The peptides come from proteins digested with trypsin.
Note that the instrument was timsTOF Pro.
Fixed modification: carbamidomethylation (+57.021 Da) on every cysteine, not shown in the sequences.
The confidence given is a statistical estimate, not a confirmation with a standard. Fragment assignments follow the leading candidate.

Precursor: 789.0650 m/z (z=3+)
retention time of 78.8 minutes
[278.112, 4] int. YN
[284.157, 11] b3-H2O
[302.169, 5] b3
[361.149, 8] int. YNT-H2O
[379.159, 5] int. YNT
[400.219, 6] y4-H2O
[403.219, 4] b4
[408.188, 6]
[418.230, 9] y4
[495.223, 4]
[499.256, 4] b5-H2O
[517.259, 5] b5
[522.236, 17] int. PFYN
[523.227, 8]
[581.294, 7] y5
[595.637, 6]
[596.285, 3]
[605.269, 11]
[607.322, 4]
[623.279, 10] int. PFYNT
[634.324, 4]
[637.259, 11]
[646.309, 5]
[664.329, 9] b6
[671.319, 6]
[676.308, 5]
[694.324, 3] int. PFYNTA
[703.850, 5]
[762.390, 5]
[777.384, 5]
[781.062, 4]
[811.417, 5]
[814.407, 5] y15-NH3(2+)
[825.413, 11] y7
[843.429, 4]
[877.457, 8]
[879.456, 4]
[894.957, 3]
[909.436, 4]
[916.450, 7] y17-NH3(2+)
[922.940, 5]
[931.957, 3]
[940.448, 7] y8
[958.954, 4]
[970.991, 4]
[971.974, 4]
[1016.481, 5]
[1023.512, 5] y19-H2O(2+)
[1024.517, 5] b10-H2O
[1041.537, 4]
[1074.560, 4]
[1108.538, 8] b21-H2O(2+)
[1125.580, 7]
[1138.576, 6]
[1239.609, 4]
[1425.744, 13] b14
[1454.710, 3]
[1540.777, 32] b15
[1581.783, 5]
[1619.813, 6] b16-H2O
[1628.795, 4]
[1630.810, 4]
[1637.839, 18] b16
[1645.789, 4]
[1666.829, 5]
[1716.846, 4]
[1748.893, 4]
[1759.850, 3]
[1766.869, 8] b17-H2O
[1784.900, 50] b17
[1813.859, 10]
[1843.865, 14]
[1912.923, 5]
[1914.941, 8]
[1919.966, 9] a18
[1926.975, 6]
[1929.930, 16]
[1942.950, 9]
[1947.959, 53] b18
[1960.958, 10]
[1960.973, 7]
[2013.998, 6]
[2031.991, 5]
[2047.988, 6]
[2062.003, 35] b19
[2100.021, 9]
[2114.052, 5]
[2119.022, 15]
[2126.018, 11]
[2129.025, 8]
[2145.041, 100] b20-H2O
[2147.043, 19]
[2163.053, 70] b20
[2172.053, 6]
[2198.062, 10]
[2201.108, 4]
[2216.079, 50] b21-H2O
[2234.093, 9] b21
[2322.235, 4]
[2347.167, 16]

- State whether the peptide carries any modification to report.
  No modification to report.

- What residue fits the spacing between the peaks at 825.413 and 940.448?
  Peak-to-peak difference 115.035; matches aspartate (D), residue mass 115.027.

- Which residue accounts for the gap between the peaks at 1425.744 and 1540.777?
  Gap 115.033: aspartate (D), residue mass 115.027.

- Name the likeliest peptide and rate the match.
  {"TTVTNFGLAHVANVDPFYNTAL": 0.99}

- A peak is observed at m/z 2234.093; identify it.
  The identity of the m/z 2234.093 peak is b21: the first 21 residues (TTVTNFGLAHVANVDPFYNTA), charge 1+.

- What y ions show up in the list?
  y4, y5, y7 and y8.

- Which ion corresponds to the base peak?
  m/z 2145.041 = b20-H2O; the first 20 residues (TTVTNFGLAHVANVDPFYNT), charge 1+ after loss of water.